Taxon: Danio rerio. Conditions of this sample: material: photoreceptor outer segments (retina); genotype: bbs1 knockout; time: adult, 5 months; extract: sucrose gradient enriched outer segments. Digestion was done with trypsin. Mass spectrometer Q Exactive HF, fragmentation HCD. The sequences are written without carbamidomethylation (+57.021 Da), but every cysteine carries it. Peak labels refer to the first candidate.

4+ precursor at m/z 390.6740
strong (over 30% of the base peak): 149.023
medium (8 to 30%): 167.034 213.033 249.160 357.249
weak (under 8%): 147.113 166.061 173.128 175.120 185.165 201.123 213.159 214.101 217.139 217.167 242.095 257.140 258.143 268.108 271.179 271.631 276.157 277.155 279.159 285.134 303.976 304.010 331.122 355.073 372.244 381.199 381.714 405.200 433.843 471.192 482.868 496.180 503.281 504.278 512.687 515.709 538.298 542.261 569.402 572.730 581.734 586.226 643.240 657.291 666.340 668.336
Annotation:
- 147.113: y1
- 276.157: y2
- 405.200: y3
- 542.261: y4
- 271.631: y4 2+
- 657.291: y5
- 581.734: y10 2+
- 433.843: y11 3+
- 482.868: y12 3+
- 258.143: y2-H2O
- 515.709: y8-H2O 2+
- 572.730: y10-H2O 2+
ID: LFHGGEDFDHEEK
How sure: probable, 90%
Alternatives: nothing close
PTMs: none
Calculated mass: 1558.6688 Da
Mass error: -1.2 ppm
Intensity explained: 13%
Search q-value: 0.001
Protein's organism: Danio rerio
Measured neutral mass: 1558.667 Da